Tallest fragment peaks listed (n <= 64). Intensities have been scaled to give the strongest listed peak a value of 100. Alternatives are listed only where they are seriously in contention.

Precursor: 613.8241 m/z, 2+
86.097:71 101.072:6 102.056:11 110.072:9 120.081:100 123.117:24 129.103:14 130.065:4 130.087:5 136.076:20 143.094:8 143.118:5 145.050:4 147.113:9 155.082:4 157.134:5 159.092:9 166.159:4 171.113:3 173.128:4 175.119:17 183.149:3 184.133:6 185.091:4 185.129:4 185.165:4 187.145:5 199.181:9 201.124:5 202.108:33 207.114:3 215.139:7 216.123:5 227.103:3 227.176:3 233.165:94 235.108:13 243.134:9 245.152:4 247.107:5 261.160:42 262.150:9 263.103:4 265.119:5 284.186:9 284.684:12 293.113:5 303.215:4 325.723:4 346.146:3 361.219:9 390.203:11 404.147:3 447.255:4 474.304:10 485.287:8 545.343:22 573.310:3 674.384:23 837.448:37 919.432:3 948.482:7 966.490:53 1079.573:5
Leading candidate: FLEYEALVSR
Confidence in the match: firm
Mods: none
Molecular formula: C57H87N13O17
Calculated monoisotopic mass: 1225.6343 Da
Share of listed intensity explained: 68%
Protein match: Cyclic nucleotide-binding domain-containing protein (Esi_0173_0022, D7FN16)
Residues: 480-489
Measured neutral mass: 1225.634 Da
Order taken from the database: none
Assignments:
y1+: 175.119
y2+: 262.150
y3+: 361.219
y4+: 474.304
y5+: 545.343
y6+: 674.384
y7+: 837.448
y8+: 966.490
y9+: 1079.573
b2+: 261.160
b3+: 390.203
y8-H2O+: 948.482
a2+: 233.165
int AL-CO: 157.134
int AL: 185.129
int LE-CO: 215.139
int LE: 243.134
int EY-CO: 265.119
int EY: 293.113
immonium L/I: 86.097
immonium E: 102.056
immonium F: 120.081
immonium Y: 136.076

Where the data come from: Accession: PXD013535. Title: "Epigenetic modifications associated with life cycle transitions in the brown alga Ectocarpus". The sample derives from Ectocarpus siliculosus. The sample: strain: Ec32; material: histones from isolated nuclei; extract: acid-extracted histones, SDS-PAGE gel band, protease digest. Digestion: trypsin. Setup: Q Exactive HF-X, HCD.